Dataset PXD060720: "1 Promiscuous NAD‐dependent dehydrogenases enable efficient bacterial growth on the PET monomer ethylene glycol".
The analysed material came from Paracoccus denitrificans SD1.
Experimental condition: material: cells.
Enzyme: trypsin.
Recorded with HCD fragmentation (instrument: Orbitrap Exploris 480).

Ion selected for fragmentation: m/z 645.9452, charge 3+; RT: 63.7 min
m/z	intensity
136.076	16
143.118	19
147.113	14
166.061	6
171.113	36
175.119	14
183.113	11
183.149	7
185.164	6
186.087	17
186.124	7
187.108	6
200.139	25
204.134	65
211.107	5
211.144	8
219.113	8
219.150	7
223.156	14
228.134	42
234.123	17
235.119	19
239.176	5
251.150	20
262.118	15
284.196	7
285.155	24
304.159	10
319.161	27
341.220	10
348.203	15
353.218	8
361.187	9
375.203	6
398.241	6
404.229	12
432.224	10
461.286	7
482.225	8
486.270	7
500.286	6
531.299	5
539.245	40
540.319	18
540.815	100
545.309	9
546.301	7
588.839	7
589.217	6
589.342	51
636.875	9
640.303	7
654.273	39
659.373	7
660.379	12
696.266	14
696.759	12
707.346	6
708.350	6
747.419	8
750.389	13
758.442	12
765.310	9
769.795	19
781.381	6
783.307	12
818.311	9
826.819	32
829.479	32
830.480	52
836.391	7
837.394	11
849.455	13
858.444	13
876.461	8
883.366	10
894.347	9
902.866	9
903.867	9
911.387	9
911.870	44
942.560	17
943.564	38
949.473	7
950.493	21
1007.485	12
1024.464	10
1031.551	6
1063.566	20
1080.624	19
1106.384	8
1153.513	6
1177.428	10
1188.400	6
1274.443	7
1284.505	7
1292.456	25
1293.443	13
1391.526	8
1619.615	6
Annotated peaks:
147.11 y1
204.13 y2
319.16 y3
482.23 y4
539.25 y5
654.27 y6
783.31 y7
1106.38 y10
1177.43 y11
589.22 y11++
1292.46 y12
1391.53 y13
696.27 y13++
769.80 y14++
826.82 y15++
883.37 y16++
911.87 y17++
171.11 b2
284.20 b3
398.24 b4
545.31 b5
1024.46 b10
1153.51 b11
186.12 y2-H2O
187.11 y2-NH3
765.31 y7-H2O
894.35 y8-H2O
1274.44 y12-H2O
818.31 y15-NH3++
902.87 y17-H2O++
143.12 a2
285.16 GLN internal
361.19 NFV internal
375.20 LNF internal
432.22 GLNF internal
136.08 imm(Y)
Best hit: IGLNFVDAGDEEDGYDGK with a sodium ion in place of a proton (+21.982 Da); the site is not settled
Estimated probability: 0.90
Observed mass: 1934.814 Da